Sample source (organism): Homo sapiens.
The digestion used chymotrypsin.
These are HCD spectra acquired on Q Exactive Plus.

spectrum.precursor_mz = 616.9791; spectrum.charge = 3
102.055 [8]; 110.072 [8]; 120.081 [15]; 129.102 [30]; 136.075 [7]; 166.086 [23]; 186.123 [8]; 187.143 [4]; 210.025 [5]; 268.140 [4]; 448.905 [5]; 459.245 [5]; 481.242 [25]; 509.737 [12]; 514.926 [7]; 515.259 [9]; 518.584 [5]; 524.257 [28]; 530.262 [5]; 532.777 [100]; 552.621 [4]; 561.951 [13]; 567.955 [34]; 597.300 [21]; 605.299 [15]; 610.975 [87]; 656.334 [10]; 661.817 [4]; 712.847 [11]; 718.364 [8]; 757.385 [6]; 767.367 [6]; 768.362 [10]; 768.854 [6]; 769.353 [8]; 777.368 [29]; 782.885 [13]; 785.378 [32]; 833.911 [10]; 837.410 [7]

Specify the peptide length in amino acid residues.
Length: 15 residues.

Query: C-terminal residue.
Phenylalanine [F].

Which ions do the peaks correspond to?
166.086 → y(1) +F
837.410 → y(7)
532.777 → y(9) 2+ +AR
597.300 → y(10) 2+ +E
661.817 → y(11) 2+ +E
718.364 → y(12) 2+ +L
782.885 → y(13) 2+ +E
656.334 → b(5)
785.378 → b(6) +E
524.257 → y(9)-NH3 2+
268.140 → b(2)-NH3
767.367 → b(6)-H2O
712.847 → b(12)-NH3 2+
777.368 → b(13)-NH3 2+
833.911 → b(14)-NH3 2+
757.385 → a(6)
610.975 → precursor-H2O 3+
102.055 → Imm-E
120.081 → Imm-F

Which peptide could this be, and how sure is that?
* QRELEEARASRDEIF 99%